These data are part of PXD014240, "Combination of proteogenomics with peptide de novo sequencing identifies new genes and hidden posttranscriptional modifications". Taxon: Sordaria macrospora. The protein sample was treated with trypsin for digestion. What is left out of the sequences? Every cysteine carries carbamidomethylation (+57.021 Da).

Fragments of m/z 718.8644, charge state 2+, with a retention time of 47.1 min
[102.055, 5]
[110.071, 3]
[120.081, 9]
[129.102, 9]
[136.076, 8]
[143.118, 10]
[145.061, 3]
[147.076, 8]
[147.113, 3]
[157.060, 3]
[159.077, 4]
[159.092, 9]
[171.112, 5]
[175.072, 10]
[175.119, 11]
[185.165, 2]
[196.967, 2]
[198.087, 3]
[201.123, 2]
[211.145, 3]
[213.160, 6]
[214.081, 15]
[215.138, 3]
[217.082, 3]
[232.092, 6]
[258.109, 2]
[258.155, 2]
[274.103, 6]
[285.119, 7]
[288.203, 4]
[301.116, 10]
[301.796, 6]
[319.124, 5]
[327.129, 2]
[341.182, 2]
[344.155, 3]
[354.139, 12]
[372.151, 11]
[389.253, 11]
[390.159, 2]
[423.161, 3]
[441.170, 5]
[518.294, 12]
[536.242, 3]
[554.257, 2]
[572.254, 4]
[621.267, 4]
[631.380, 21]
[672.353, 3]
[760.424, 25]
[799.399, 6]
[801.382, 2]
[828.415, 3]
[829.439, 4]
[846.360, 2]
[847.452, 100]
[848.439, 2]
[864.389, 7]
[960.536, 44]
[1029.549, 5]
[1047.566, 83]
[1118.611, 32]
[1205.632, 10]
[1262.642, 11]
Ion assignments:
* 175.119 = y1 +R
* 288.203 = y2 +L
* 389.253 = y3 +T
* 518.294 = y4 +E
* 631.380 = y5 +I
* 760.424 = y6 +E
* 847.452 = y7 +S
* 960.536 = y8 +L
* 1047.566 = y9 +S
* 1118.611 = y10 +A
* 1205.632 = y11 +S
* 1262.642 = y12 +G
* 175.072 = b2 +SS
* 232.092 = b3 +G
* 319.124 = b4 +S
* 390.159 = b5 +A
* 829.439 = y7-H2O
* 1029.549 = y9-H2O
* 157.060 = b2-H2O
* 214.081 = b3-H2O
* 301.116 = b4-H2O
* 372.151 = b5-H2O
* 147.076 = a2
* 145.061 = SG internal
* 159.077 = SA internal
* 201.123 = SL internal
* 215.138 = TL internal
* 217.082 = SE internal
* 102.055 = E immonium
First choice: SSGSASLSEIETLR, 99%
Chemical formula: C58H101N17O25
Monoisotopic mass: 1435.7155 Da
Bond coverage: 12 of 13
From protein: Nucleoprotein TPR/MLP1 domain-containing protein (SMACR_00642, A0A8S8ZY40)
Residues whose order the peaks leave open: none